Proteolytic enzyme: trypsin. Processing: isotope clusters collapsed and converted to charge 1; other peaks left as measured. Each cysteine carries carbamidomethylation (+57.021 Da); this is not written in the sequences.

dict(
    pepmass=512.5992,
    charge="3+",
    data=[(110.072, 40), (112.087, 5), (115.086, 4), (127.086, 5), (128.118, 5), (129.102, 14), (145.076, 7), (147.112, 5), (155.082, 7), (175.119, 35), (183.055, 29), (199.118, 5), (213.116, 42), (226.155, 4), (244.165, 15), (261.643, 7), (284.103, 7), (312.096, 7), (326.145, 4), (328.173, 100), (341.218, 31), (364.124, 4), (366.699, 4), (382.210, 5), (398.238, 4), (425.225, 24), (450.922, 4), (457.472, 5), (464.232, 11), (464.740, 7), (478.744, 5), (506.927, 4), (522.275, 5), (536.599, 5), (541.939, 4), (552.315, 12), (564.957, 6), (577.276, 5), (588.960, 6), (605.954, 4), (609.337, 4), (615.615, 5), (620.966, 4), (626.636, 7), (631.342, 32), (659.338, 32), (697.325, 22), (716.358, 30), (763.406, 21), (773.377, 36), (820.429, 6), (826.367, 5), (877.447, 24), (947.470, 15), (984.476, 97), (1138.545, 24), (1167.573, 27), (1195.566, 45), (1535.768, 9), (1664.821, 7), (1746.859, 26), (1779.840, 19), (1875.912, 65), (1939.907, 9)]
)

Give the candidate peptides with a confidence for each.
RGGGPPHGGPGGPGGPPK (confidence 0.99)

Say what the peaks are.
110.072 Imm-H | 112.087 Imm-R-NH3 | 127.086 internal GP-CO | 129.102 y1-H2O | 147.112 y1 | 155.082 internal GP | 213.116 b5++ | 226.155 y2-H2O | 244.165 y2 | 261.643 b6++ | 328.173 b4 | 341.218 y3 | 382.210 y9++ | 398.238 y4 | 425.225 b5 | 464.232 b11++ | 506.927 p-NH3+++ | 522.275 b6 | 552.315 y6 | 609.337 y7 | 631.342 a7 | 659.338 b7 | 716.358 b8 | 763.406 y9 | 773.377 b9 | 820.429 y10 | 877.447 y11 | 984.476 b12 | 1138.545 b14 | 1167.573 a15 | 1195.566 b15

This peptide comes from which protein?
SFRICE_019299 (SFRICE_019299, A0A2H1VAM5, Spodoptera frugiperda), residues 191 to 208; it is shared, with other genes numbering 1.

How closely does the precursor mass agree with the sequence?
m/z calculated: 512.5990. Resulting error: +0.3 ppm.